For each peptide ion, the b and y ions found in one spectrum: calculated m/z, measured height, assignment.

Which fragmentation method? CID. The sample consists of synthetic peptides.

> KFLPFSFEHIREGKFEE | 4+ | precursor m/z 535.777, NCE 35
195.131, 22 <b3(2+)>
243.657, 98 <b4(2+)>
276.171, 150 <b2>
277.103, 269 <y2>
305.148, 7 <y5(2+)>
317.192, 36 <b5(2+)>
336.510, 29 <y8(3+)>
360.708, 129 <b6(2+)>
369.669, 39 <y6(2+)>
378.531, 29 <b9(3+)>
382.196, 883 <y9(3+)>
389.255, 798 <b3>
416.225, 78 <b10(3+)>
424.171, 143 <y3>
425.211, 337 <y10(3+)>
434.242, 88 <b7(2+)>
447.719, 318 <y7(2+)>
468.259, 723 <b11(3+)>
486.307, 1979 <b4>
498.763, 226 <b8(2+)>
511.273, 166 <b12(3+)>
530.281, 10 <b13(3+)>
552.266, 369 <y4>
552.267, 369 <y13(3+)>
567.293, 490 <b9(2+)>
572.791, 2452 <y9(2+)>
572.979, 2452 <b14(3+)>
609.288, 278 <y5>
633.376, 1372 <b5>
637.312, 4424 <y10(2+)>
671.335, 1295 <y16(3+)>
710.846, 2869 <y11(2+)>
720.408, 954 <b6>
738.330, 441 <y6>
754.362, 10000 <y12(2+)>
766.406, 46 <b12(2+)>
794.917, 175 <b13(2+)>
827.897, 1526 <y13(2+)>
867.476, 1012 <b7>
876.423, 5088 <y14(2+)>
894.432, 152 <y7>
932.965, 286 <y15(2+)>
996.519, 119 <b8>
1006.499, 10 <y16(2+)>
1007.516, 81 <y8>
1133.578, 6 <b9>
1144.575, 38 <y9>
1273.617, 8 <y10>

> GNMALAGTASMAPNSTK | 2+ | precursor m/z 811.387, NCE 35
248.160, 115 <y2>
303.112, 123 <b3>
335.193, 300 <y3>
374.149, 353 <b4>
418.203, 61 <y8(2+)>
449.235, 125 <y4>
453.721, 30 <y9(2+)>
487.233, 1059 <b5>
532.756, 47 <y11(2+)>
546.288, 10000 <y5>
558.270, 1992 <b6>
568.274, 51 <y12(2+)>
615.292, 558 <b7>
617.325, 6704 <y6>
624.816, 174 <y13(2+)>
660.335, 334 <y14(2+)>
716.340, 1111 <b8>
725.855, 416 <y15(2+)>
748.366, 5879 <y7>
787.377, 1945 <b9>
835.398, 7842 <y8>
874.409, 2213 <b10>
906.435, 4910 <y9>
1005.449, 3091 <b11>
1007.483, 2238 <y10>
1064.504, 9561 <y11>
1076.486, 5288 <b12>
1135.541, 5630 <y12>
1173.539, 77 <b13>
1248.625, 1339 <y13>
1287.582, 460 <b14>
1319.662, 427 <y14>
1374.614, 638 <b15>
1450.703, 5 <y15>
1475.662, 545 <b16>

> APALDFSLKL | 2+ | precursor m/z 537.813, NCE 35
169.097, 679 <b2>
240.134, 795 <b3>
260.197, 888 <y2>
304.194, 11 <y5(2+)>
353.218, 967 <b4>
373.281, 357 <y3>
418.250, 75 <y7(2+)>
453.768, 331 <y8(2+)>
460.313, 688 <y4>
468.245, 1326 <b5>
472.266, 1692 <b9(2+)>
502.295, 10000 <y9(2+)>
607.381, 1555 <y5>
615.314, 319 <b6>
702.346, 333 <b7>
722.408, 3264 <y6>
815.430, 2505 <b8>
835.492, 1693 <y7>
906.529, 3208 <y8>
943.525, 1105 <b9>
1003.582, 190 <y9>

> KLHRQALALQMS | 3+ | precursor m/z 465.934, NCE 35
190.126, 2 <b3(2+)>
237.090, 790 <y2>
242.186, 50 <b2>
268.177, 18 <b4(2+)>
332.206, 16 <b5(2+)>
365.149, 74 <y3>
379.245, 88 <b3>
424.267, 332 <b7(2+)>
459.785, 6035 <b8(2+)>
478.233, 142 <y4>
509.279, 54 <y9(2+)>
516.327, 710 <b9(2+)>
549.270, 38 <y5>
577.809, 107 <y10(2+)>
580.357, 6602 <b10(2+)>
634.351, 344 <y11(2+)>
645.877, 10000 <b11(2+)>
662.354, 18 <y6>
663.405, 19 <b5>
733.391, 9 <y7>
734.442, 11 <b6>
847.526, 3 <b7>
918.563, 7 <b8>
1031.647, 3 <b9>
1154.610, 3 <y10>

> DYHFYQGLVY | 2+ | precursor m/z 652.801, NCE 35
182.081, 9 <y1>
279.098, 10 <b2>
281.150, 1572 <y2>
394.234, 55 <y3>
416.156, 64 <b3>
451.255, 151 <y4>
456.188, 46 <b7(2+)>
512.730, 2690 <b8(2+)>
513.756, 38 <y8(2+)>
562.264, 10000 <b9(2+)>
563.225, 269 <b4>
579.314, 207 <y5>
595.287, 49 <y9(2+)>
726.288, 212 <b5>
742.377, 51 <y6>
854.347, 498 <b6>
889.445, 36 <y7>
911.368, 137 <b7>
1024.452, 4221 <b8>
1026.504, 52 <y8>
1123.521, 1550 <b9>
1189.568, 3 <y9>